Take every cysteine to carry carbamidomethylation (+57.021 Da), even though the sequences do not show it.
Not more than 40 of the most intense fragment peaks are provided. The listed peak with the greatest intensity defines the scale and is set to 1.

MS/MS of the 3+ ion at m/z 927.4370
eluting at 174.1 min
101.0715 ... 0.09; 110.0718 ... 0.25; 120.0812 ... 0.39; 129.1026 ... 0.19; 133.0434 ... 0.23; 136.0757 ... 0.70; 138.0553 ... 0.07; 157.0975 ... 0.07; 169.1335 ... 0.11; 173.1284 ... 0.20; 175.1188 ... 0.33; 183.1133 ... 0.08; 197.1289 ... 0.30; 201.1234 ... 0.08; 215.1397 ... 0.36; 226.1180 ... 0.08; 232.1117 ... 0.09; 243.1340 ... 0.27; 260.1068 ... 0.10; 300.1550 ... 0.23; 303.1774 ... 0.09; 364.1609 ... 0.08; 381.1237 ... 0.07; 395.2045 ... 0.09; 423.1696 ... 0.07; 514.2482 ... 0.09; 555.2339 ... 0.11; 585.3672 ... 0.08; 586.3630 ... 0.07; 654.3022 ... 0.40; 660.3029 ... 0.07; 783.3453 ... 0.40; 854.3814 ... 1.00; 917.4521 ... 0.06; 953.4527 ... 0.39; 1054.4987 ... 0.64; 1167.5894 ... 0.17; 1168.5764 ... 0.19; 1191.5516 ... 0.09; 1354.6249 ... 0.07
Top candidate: LEGVDPEHQSVYCVLTVAEVCGYR
Confidence: 0.99
Not ruled out: none close
Formula: C120H186N32O40S2; Precursor mass error: -1.9 ppm; Explained intensity: 81%; Neutral mass: 2779.289 Da; Stretches of unproven order: L1-E2, V4-D5, P6-Y12, C13-V14, G22-Y23
Peak identities: Imm-Q = 101.0715, Imm-H = 110.0718, GV-CO internal = 129.1026, Imm-C(cam) = 133.0434, Imm-Y = 136.0757, GV internal = 157.0975, TV-CO internal = 173.1284, y1 = 175.1188, TV-H2O internal = 183.1133, TV internal = 201.1234, a2 = 215.1397, CV-CO internal = 232.1117, b2 = 243.1340, CV internal = 260.1068, b3 = 300.1550, PEH internal = 364.1609, CGY internal = 381.1237, y3 = 395.2045, VYC internal = 423.1696, b5 = 514.2482, y4 = 555.2339, y5 = 654.3022, y6 = 783.3453, y7 = 854.3814, y8 = 953.4527, y9 = 1054.4987, y10 = 1167.5894, b12 = 1354.6249

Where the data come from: This sample is of Homo sapiens origin. Recorded for this sample: strain: HUVEC (primary human umbilical vein endothelial cells); material: endothelial cells; treatment: interleukin 1-beta; extract: nuclear protein fraction; method: label-free DDA, Q Exactive. The proteins were cleaved with trypsin. The fragmentation method was HCD.